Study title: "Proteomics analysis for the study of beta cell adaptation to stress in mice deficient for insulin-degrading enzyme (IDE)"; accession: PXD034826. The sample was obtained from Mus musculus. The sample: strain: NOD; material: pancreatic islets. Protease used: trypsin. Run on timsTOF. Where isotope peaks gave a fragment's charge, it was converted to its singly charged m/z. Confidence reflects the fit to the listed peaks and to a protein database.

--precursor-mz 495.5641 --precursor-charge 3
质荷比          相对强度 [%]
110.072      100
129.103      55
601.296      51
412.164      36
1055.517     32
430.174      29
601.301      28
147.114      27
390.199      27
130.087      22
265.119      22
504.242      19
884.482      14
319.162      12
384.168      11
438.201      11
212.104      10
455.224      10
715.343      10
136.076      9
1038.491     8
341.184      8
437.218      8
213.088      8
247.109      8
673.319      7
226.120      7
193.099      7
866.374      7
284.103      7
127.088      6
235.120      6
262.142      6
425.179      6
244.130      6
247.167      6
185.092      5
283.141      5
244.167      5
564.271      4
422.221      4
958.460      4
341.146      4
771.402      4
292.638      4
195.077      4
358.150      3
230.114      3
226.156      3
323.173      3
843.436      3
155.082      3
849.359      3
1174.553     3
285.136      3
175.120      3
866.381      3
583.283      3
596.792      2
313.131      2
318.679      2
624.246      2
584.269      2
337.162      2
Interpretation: EYHPDKNPNAGDK
Confidence in the match: 0.99
Could also be: n/a
Elemental formula: C63H93N19O23 | Theoretical neutral mass: 1483.6692 Da | Intensity explained: 75% | Bond coverage: 11 of 12 | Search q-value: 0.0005 | Source protein: DnaJ homolog subfamily A member 2 (Dnaja2, Q9QYJ0) | Location: 34-46 | Protein's organism: Mus musculus
Marked peaks:
* 110.072 = imm. H
* 129.103 = y1-H2O
* 130.087 = y1-NH3
* 136.076 = imm. Y
* 147.114 = y1
* 185.092 = int. PD-CO
* 212.104 = int. NP
* 213.088 = int. PD
* 235.120 = int. HP
* 244.130 = y2-H2O
* 262.142 = y2
* 265.119 = a2
* 283.141 = int. PNA
* 292.638 = y6-NH3^2
* 319.162 = y3
* 341.184 = int. PDK
* 390.199 = y4
* 412.164 = b3-H2O
* 422.221 = y8^2
* 430.174 = b3
* 455.224 = int. PDKN
* 504.242 = y5
* 583.283 = y6-H2O
* 584.269 = y6-NH3
* 596.792 = y11^2
* 601.296 = y6
* 624.246 = b5-H2O
* 715.343 = y7
* 843.436 = y8
* 866.381 = b7-H2O
* 958.460 = y9
* 1038.491 = y10-NH3
* 1055.517 = y10
* 1174.553 = y11-H2O